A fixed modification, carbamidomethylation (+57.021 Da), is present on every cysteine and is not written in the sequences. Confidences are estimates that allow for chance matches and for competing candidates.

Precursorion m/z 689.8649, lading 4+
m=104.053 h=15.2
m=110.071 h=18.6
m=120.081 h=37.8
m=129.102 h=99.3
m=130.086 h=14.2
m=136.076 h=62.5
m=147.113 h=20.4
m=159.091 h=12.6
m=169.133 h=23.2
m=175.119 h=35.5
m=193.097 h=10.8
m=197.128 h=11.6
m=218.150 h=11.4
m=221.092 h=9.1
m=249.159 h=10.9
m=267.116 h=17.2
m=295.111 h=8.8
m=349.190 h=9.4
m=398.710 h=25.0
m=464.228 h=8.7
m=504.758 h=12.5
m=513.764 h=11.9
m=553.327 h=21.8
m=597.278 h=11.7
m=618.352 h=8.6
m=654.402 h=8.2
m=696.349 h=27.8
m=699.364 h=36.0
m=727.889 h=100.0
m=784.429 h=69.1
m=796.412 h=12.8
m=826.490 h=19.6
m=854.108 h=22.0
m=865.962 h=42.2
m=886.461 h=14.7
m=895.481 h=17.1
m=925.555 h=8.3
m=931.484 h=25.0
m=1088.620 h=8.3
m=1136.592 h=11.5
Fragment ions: 175.12 = y1, 553.33 = y9++, 727.89 = y12++, 784.43 = y13++, 865.96 = y14++, 931.48 = y15++, 854.11 = y21+++, 886.46 = y22+++, 197.13 = b2, 696.35 = b6, 895.48 = b8, 513.76 = b9++, 654.40 = y5-NH3, 826.49 = y7-NH3, 925.56 = y8-NH3, 1088.62 = y9-NH3, 504.76 = b9-H2O++, 169.13 = a2, 193.10 = int. GY-CO, 221.09 = int. GY, 267.12 = int. MY-CO, 295.11 = int. MY, 597.28 = int. PPRMD, 699.36 = int. PRMDAK, 104.05 = immonium M, 136.08 = immonium Y
Best match: VPPRMDAKMYLGYEYVTAIRNLR
How sure: strong, 90%
Other contenders: none found
Matched intensity: 68%
Backbone bonds with an ion: 9 of 22
Source protein: Serotransferrin (TF, P02787)
Species: Homo sapiens
Precursor neutral mass: 2755.430 Da
Stretches of unproven order: P3-D6, A7-K8, G12-E14, Y15-L22

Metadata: The analysed material came from Homo sapiens. Sample conditions: material: peripheral blood mononuclear cell culture supernatant; treatment: untreated control; extract: secreted proteins; method: Q Exactive shotgun proteomics. Digestion of the proteins employed trypsin. Fragmentation technique: HCD.